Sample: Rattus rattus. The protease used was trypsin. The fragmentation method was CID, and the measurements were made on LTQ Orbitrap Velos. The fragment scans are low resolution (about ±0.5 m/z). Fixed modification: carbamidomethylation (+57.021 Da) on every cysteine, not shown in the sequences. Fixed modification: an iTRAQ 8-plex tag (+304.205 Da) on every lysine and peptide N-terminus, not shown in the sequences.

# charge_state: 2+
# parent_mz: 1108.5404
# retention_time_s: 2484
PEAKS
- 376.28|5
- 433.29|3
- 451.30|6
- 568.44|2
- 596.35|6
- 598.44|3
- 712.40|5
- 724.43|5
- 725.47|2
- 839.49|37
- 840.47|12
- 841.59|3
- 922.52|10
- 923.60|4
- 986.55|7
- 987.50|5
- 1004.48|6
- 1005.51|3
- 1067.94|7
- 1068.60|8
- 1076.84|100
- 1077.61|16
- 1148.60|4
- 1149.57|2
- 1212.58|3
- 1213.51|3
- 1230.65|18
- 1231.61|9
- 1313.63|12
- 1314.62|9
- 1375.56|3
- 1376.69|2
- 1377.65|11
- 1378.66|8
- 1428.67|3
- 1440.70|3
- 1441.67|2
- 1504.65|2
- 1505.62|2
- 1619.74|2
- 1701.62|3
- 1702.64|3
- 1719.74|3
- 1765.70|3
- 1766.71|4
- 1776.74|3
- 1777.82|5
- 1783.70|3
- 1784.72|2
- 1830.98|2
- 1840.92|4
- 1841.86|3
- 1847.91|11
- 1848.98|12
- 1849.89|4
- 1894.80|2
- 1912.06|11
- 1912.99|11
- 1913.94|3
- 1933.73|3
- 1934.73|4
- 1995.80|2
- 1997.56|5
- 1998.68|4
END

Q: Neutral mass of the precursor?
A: The expression (m/z − 1.00728) × 2 evaluates to 2215.066 Da.

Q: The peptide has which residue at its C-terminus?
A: Lysine (K)

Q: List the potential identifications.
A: AGYQDM[Oxidation]PEYENFK
How sure: 99%
Also possible: none

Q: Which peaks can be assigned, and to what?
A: 376.28: b1; 451.30: y1; 568.44: a3; 596.35: b3; 598.44: y2; 712.40: y3; 724.43: b4; 725.47: b4 M+1; 839.49: b5; 840.47: b5 M+1; 1004.48: y5; 1005.51: y5 M+1; 1212.58: b8; 1230.65: y7; 1231.61: y7 M+1; 1375.56: b9; 1376.69: b9 M+1; 1377.65: y8; 1378.66: y8 M+1; 1504.65: b10; 1505.62: b10 M+1; 1765.70: b12; 1766.71: y11-NH3; 1783.70: y11; 1784.72: y11 M+1; 1840.92: y12; 1841.86: y12 M+1

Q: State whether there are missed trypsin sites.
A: None present.

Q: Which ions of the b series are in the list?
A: b1, b3, b4, b5, b8, b9, b10 and b12.

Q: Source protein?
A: Protein transport protein SEC23 (Sec23b, A0A8I5ZKS5, Rattus norvegicus), residues 672 to 684.

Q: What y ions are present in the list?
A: y1, y2, y3, y5, y7, y8, y11 and y12.